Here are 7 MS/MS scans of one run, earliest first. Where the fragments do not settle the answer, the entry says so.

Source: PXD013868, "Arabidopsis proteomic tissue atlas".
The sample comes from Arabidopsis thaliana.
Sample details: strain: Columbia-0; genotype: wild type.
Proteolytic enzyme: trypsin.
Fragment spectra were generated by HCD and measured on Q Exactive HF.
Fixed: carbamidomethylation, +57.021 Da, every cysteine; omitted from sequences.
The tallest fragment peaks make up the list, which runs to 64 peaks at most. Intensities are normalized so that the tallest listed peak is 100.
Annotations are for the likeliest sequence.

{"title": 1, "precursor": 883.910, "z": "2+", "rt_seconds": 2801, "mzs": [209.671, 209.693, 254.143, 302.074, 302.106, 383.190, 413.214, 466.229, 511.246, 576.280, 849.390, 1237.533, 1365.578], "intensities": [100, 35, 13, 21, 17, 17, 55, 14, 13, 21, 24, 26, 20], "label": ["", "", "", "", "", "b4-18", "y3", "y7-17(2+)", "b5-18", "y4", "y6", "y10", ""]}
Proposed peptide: LGTEQSSDVCLYHEK via the M+1 peak
Estimated confidence: highly likely, 90%
Chemical formula: C74H116N20O28S

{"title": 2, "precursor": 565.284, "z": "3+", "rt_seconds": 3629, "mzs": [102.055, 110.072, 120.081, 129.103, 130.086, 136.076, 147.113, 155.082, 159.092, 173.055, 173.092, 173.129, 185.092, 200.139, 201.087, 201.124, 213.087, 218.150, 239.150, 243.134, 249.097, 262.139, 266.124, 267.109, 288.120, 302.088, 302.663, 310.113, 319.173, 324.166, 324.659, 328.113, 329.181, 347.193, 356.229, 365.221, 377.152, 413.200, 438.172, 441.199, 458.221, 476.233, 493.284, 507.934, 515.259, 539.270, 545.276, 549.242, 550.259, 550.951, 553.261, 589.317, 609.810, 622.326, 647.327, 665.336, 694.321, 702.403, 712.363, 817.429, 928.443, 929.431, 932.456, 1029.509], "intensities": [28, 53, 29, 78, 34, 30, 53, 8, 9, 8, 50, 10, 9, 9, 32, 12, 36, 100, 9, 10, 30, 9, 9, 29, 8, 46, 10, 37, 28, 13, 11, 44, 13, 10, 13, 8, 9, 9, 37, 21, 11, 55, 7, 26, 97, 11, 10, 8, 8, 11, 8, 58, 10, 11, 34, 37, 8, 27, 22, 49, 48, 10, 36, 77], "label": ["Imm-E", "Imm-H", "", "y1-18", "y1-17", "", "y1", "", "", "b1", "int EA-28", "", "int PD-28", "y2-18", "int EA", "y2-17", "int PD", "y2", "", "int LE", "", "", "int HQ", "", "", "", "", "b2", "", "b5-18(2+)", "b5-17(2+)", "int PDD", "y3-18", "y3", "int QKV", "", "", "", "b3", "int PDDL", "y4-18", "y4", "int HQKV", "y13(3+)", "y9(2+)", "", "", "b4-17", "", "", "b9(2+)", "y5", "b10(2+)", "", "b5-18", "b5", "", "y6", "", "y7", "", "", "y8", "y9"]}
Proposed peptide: [Carbamyl]-EHQKVPDDLLEEAK
Estimated confidence: about even, 60%

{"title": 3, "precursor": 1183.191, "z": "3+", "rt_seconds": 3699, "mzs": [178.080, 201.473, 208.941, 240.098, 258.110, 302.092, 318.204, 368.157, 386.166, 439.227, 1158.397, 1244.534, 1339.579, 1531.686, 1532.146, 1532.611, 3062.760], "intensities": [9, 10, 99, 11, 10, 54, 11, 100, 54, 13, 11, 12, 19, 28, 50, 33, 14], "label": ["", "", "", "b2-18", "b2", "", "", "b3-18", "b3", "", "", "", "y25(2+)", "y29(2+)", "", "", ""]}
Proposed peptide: EQQVPSAEPGEYSPMPHHSSLSTSMGPSSYEGR via the M+1 peak
Estimated confidence: about even, 60%

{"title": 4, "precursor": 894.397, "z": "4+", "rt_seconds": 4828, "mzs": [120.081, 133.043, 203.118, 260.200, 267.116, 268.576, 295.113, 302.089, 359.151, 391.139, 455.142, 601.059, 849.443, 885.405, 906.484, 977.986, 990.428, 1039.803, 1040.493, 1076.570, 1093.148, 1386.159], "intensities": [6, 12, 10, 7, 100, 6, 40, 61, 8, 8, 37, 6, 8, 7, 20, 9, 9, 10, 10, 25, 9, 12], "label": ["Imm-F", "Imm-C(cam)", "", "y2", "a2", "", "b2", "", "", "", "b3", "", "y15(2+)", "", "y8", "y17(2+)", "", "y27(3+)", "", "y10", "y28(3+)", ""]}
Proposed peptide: M[Oxidation]FCSTCPSEEEDKQESHFHIAVSCIAQSLK via the M+3 peak
Estimated confidence: about even, 60%

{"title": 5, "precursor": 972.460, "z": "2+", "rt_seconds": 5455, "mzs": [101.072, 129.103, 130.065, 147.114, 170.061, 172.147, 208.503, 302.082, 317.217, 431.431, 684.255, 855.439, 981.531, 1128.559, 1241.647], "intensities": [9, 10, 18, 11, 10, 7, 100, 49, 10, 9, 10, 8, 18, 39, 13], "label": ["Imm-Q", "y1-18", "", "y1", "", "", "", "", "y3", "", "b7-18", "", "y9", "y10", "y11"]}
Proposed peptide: ENGGSQEIM[Oxidation]STLEAYGIK via the M+1 peak
Estimated confidence: highly likely, 90%
Chemical formula: C81H131N21O32S

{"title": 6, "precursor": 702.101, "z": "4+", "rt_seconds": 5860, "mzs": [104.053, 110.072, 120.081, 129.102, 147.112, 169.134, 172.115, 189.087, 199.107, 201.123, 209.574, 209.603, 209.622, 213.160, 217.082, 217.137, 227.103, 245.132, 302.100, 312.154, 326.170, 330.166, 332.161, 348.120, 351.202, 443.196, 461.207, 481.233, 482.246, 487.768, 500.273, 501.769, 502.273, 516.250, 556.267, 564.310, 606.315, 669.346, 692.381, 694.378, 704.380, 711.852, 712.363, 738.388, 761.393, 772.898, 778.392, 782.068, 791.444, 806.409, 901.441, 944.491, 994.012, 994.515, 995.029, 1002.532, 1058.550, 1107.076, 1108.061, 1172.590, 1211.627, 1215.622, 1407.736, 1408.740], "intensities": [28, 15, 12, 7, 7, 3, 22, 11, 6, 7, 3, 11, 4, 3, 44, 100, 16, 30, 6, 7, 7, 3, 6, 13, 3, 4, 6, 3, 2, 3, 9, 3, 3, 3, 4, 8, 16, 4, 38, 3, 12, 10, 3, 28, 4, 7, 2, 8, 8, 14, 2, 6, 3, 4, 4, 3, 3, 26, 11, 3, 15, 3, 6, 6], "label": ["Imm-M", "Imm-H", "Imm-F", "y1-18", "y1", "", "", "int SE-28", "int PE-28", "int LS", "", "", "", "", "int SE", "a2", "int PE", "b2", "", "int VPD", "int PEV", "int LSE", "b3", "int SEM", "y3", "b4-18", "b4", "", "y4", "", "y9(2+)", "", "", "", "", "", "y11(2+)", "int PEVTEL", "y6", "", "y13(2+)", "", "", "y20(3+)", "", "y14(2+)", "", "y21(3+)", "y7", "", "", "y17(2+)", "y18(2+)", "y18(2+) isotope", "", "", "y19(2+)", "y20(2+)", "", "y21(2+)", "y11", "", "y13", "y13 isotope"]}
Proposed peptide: MLSEMPEVTELHPVPDAHVPLMGFK via the M+1 peak
Estimated confidence: almost certain, 99%
Chemical formula: C126H198N30O36S3

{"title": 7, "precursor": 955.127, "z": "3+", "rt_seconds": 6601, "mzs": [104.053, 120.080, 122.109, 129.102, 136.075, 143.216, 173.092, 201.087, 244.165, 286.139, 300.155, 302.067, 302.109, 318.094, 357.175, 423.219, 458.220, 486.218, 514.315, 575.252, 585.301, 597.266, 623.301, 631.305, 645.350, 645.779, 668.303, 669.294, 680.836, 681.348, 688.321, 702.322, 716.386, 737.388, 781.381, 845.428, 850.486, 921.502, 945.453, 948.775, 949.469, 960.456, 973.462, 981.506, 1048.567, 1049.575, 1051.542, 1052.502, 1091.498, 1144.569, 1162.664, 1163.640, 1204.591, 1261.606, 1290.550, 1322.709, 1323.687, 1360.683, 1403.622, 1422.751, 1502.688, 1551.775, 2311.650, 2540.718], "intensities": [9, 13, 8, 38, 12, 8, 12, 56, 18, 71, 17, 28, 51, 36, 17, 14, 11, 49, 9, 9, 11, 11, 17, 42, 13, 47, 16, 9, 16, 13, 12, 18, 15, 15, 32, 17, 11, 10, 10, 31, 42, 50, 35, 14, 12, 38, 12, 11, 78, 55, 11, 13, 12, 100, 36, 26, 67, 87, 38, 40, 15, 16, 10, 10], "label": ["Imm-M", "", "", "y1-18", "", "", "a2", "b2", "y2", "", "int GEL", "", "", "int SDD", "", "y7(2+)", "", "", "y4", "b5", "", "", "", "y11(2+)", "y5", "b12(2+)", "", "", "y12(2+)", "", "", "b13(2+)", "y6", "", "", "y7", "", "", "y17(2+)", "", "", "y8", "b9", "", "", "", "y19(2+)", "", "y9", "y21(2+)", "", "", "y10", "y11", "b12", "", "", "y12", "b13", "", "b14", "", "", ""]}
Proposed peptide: EAMDKGELVSDDLVVGIMDEAMNRPK via the M+1 peak
Estimated confidence: almost certain, 98%
Chemical formula: C119H200N32O43S3